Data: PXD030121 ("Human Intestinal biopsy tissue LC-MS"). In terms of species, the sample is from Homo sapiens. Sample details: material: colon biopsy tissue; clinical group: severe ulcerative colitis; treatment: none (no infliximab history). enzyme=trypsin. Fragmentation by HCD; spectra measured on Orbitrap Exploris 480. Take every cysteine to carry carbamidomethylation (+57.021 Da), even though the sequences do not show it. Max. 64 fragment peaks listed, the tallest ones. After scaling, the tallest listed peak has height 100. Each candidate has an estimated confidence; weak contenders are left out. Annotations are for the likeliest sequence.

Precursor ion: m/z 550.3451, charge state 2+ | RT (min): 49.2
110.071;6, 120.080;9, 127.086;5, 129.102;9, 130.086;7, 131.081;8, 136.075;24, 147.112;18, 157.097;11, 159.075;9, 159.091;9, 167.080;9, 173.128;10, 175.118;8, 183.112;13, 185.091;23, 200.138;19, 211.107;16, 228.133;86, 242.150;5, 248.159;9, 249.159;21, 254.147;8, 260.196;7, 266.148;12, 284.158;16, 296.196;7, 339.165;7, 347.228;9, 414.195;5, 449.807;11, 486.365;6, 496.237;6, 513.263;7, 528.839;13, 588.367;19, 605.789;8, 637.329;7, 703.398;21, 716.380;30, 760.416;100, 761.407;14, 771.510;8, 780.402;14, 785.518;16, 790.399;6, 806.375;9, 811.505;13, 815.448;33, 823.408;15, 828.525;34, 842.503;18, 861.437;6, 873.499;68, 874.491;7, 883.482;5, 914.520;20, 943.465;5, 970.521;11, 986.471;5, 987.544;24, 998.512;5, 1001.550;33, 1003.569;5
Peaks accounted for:
mz,ion
828.525,y7
147.112,y1
811.505,y7-NH3
129.102,y1-H2O
159.075,b2
254.147,b3-H2O
771.510,y6
131.081,a2
260.196,y2
130.086,y1-NH3
486.365,y4
Best hit: ASLGNK(+43.01)LLLK (tentative)